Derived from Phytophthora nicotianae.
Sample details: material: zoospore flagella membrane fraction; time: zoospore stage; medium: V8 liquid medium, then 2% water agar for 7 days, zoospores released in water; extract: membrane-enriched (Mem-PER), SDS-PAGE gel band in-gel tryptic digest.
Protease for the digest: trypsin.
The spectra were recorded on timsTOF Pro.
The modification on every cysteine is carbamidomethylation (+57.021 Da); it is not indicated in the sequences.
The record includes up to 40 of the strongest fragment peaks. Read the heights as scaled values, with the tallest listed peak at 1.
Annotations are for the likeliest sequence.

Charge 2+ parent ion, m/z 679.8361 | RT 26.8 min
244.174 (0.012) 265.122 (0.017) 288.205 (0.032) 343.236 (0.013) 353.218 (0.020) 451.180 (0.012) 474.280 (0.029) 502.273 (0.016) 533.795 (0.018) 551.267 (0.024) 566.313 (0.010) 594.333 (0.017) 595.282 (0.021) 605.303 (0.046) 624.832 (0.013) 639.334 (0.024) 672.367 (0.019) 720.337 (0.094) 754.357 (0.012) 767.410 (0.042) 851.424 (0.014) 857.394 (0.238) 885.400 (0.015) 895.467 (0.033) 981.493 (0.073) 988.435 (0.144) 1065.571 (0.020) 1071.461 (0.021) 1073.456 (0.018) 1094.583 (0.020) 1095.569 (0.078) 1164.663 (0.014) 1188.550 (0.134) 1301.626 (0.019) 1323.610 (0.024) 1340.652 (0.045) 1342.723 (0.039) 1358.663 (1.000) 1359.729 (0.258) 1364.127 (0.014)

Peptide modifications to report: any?
No modification to report.

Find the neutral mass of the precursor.
1357.658 Da, which is the difference m/z − 1.00728 multiplied by 2.

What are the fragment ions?
288.21 → y2 +IR
605.30 → y5 +MGE
720.34 → y6 +D
857.39 → y7 +H
988.44 → y8 +M
551.27 → y9²⁺ +L
1188.55 → y10 +S
1301.63 → y11 +L
502.27 → b5
639.33 → b6 +H
754.36 → b7 +D
885.40 → b8 +M
1071.46 → b10 +GE
353.22 → b4-H2O
1358.66 → parent

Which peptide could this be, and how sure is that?
GLSLMHDMGEIR
Probability: 99%

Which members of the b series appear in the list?
b5, b6, b7, b8 and b10.